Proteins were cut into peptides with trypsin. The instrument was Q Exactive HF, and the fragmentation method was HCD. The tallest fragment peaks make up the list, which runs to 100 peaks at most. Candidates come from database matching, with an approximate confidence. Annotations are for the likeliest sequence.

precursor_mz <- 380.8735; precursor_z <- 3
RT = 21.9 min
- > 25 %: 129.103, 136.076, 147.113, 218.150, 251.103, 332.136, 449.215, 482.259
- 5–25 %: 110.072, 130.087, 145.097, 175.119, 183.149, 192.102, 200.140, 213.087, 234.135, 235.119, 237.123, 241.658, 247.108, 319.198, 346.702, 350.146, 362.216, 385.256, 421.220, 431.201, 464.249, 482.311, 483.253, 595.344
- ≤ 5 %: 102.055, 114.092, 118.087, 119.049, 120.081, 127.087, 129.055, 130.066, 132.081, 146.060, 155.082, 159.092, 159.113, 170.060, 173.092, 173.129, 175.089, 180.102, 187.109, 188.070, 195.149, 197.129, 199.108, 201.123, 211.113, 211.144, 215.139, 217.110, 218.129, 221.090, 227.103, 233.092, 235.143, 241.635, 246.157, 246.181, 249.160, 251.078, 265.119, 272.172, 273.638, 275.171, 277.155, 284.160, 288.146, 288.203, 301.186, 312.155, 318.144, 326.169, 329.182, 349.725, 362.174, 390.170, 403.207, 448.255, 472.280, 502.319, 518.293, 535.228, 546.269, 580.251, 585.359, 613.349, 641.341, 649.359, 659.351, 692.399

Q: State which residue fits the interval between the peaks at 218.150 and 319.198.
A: A difference of 101.048 is observed; it matches threonine (T), residue mass 101.048.

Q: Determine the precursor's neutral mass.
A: 1139.599 Da, calculated as (m/z − 1.00728) × 3.

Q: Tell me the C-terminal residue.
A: K (lysine).

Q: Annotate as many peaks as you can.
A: 110.072 imm(H), 129.103 y(1)-H2O, 130.087 y(1)-NH3, 136.076 imm(Y), 145.097 TA-CO internal, 147.113 y(1), 155.082 TA-H2O internal, 173.092 TA internal, 183.149 PI-CO internal, 197.129 VP internal, 200.140 y(2)-H2O, 201.123 y(2)-NH3, 211.144 PI internal, 213.087 PD internal, 217.110 b(2)-H2O, 218.150 y(2), 235.119 b(2), 237.123 YT-CO internal, 241.635 y(4) 2+, 247.108 YT-H2O internal, 249.160 IY-CO internal, 265.119 YT internal, 273.638 b(5) 2+, 277.155 IY internal, 301.186 y(3)-H2O, 312.155 PDV internal, 319.198 y(3), 332.136 b(3)-H2O, 346.702 y(6) 2+, 350.146 b(3), 421.220 a(4), 431.201 b(4)-H2O, 449.215 b(4), 464.249 y(4)-H2O, 482.259 y(4), 546.269 b(5), 595.344 y(5), 641.341 b(6)-H2O, 659.351 b(6), 692.399 y(6)

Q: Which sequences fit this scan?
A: HPDVPIYTAK - 0.99

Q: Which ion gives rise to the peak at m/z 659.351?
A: m/z 659.351 represents b(6), namely the first 6 residues (HPDVPI), charge 1+.

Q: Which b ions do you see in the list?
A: b2, b3, b4, b5 and b6.

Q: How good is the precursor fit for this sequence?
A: The calculated m/z is 380.8731, so the error is +1.0 ppm.